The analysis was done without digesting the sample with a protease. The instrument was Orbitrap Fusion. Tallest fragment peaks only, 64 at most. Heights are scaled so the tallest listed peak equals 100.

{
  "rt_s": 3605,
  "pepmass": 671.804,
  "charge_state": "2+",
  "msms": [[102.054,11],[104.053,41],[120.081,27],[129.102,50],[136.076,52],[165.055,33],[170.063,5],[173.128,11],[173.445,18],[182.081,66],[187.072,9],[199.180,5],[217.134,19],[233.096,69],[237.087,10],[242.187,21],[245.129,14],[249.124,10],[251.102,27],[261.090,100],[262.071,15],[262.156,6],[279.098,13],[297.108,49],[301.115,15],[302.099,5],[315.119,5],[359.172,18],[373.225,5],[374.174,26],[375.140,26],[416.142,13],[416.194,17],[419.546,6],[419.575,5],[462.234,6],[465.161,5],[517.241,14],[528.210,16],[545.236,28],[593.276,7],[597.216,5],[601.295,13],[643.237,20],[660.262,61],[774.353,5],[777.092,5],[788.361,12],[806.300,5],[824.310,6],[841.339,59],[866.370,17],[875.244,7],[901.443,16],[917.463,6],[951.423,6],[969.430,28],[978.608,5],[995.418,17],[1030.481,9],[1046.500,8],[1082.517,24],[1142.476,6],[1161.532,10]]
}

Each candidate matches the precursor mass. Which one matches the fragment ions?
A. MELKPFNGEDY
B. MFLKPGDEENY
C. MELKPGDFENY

Chosen: A (MELKPFNGEDY).

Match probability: 99%
Ion assignments: b2 261.090 | a2 233.096 | y1 182.081 | internal PFNGED 660.262 | y7 841.339 | Imm-Y 136.076 | y2 297.108 | Imm-M 104.053 | y8 969.430 | internal PFNGE 545.236 | Imm-F 120.081 | b3 374.174 | y9 1082.517 | internal LK 242.187 | internal PF-CO 217.134 | internal PFN 359.172 | internal PFNG 416.194 | internal NGE 301.115 | internal PF 245.129 | internal NGED 416.142 | y2-H2O 279.098 | Imm-E 102.054 | b10 1161.532 | internal GE 187.072 | b9 1046.500 | y7-NH3 824.310 | y8-H2O 951.423 | b8 917.463 | internal KPF 373.225 | internal GED 302.099 | y4-H2O 465.161 | y5 597.216